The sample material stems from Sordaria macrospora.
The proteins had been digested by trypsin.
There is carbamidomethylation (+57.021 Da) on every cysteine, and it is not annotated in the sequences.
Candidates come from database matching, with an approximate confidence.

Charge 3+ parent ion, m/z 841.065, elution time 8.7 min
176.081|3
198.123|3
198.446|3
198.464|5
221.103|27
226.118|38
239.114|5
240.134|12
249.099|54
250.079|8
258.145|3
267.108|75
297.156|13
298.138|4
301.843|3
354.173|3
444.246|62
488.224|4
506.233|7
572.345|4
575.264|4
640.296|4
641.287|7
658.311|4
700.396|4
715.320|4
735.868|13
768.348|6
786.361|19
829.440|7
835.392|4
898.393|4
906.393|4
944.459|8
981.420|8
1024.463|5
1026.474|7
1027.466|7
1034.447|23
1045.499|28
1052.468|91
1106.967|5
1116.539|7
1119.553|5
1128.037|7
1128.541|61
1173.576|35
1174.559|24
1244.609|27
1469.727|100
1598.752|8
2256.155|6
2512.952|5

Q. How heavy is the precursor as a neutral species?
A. The calculation (m/z − 1.00728) × 3 returns 2520.173 Da.

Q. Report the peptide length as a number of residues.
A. Length: 25 residues.

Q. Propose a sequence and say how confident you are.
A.
  EHPAASTTEGAPQAGATDEQKPAEK, 99%

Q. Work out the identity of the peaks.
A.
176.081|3 [?]
198.123|3 [internal-PQ-CO]
198.446|3 [?]
198.464|5 [?]
221.103|27 [?]
226.118|38 [internal-PQ]
239.114|5 [a2]
240.134|12 [internal-PAA]
249.099|54 [b2-H2O]
250.079|8 [?]
258.145|3 [y2-H2O]
267.108|75 [b2]
297.156|13 [internal-APQ]
298.138|4 [internal-PAE]
301.843|3 [?]
354.173|3 [?]
444.246|62 [y4]
488.224|4 [b5-H2O]
506.233|7 [b5]
572.345|4 [y5]
575.264|4 [b12++]
640.296|4 [?]
641.287|7 [?]
658.311|4 [?]
700.396|4 [y6]
715.320|4 [?]
735.868|13 [?]
768.348|6 [?]
786.361|19 [?]
829.440|7 [y7]
835.392|4 [parent-NH3+++]
898.393|4 [?]
906.393|4 [b9-H2O]
944.459|8 [y8]
981.420|8 [b10]
1024.463|5 [a11]
1026.474|7 [?]
1027.466|7 [?]
1034.447|23 [b11-H2O]
1045.499|28 [y9]
1052.468|91 [b11]
1106.967|5 [?]
1116.539|7 [y10]
1119.553|5 [?]
1128.037|7 [y23++]
1128.541|61 [?]
1173.576|35 [y11]
1174.559|24 [?]
1244.609|27 [y12]
1469.727|100 [y14]
1598.752|8 [?]
2256.155|6 [?]
2512.952|5 [?]